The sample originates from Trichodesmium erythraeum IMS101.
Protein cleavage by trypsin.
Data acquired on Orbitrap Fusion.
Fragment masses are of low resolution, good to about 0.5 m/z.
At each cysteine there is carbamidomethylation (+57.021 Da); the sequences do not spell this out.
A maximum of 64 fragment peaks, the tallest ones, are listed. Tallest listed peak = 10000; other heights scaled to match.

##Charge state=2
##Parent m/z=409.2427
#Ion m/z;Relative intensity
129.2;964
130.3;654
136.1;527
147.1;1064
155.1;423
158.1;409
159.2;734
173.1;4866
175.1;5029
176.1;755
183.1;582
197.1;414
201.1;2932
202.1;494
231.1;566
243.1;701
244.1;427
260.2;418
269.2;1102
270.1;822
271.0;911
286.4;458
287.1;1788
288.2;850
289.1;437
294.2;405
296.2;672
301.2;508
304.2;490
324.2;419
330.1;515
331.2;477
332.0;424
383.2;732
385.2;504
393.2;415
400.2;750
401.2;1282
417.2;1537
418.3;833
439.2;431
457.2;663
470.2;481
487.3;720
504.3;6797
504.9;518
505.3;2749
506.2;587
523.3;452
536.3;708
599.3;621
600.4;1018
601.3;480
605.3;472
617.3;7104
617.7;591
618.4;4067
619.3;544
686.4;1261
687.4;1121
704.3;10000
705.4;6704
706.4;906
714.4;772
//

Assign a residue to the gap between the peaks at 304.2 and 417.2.
Spacing 113.0 -> leucine or isoleucine (L/I), residue mass 113.1.

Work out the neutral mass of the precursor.
The value is 816.471 Da, the product of (m/z − 1.00728) and 2.

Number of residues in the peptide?
7 residues in total.

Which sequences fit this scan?
LSLSLER
How sure: 0.99
Other contenders: none close

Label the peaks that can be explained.
y1-NH3	158.1
a2	173.1
y1	175.1
b2-H2O	183.1
b2	201.1
y2-NH3	287.1
b3-H2O	296.2
y2	304.2
b4-H2O	383.2
b4	401.2
y3	417.2
y4-NH3	487.3
y4	504.3
y5-H2O	599.3
y5-NH3	600.4
y5-NH3 13C	601.3
y5	617.3
y6-H2O	686.4
y6	704.3

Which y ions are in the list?
y1, y2, y3, y4, y5 and y6.

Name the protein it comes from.
Phenylalanine--tRNA ligase beta subunit (pheT, Q113M0), residues 418 to 424.